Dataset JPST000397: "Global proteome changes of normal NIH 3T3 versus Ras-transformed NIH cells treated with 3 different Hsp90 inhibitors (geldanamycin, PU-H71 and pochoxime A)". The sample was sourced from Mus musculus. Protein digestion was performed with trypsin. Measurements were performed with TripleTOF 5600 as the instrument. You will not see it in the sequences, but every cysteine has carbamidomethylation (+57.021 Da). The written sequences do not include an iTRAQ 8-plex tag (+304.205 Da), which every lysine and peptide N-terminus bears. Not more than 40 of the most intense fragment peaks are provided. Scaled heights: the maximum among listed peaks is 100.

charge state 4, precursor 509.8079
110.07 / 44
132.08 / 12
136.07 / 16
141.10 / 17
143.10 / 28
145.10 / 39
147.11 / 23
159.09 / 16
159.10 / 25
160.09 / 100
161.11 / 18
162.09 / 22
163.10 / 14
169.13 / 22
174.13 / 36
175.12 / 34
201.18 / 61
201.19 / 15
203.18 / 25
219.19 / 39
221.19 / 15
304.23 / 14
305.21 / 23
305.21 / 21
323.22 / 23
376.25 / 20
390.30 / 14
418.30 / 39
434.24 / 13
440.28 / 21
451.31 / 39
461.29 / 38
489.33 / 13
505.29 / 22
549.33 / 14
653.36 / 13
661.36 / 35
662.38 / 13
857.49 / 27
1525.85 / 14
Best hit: LMTPKPVSIATNR
Certainty: 90%
Close rivals: none
Modified residues: only the fixed ones
Molecular formula: C76[13C]14H158N24[15N]2O24S
Monoisotopic mass: 2035.2073 Da
Precursor mass error: -2.4 ppm
Bond coverage: 5 of 12
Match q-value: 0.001
Protein: Nuclear pore complex protein Nup153 (Nup153, E9Q3G8)
Protein positions: 368-380
Fragment ions:
y1: 175.12
intact tag: 305.21
a1: 390.30
b1: 418.30
b2: 549.33
y6: 661.36
y8: 857.49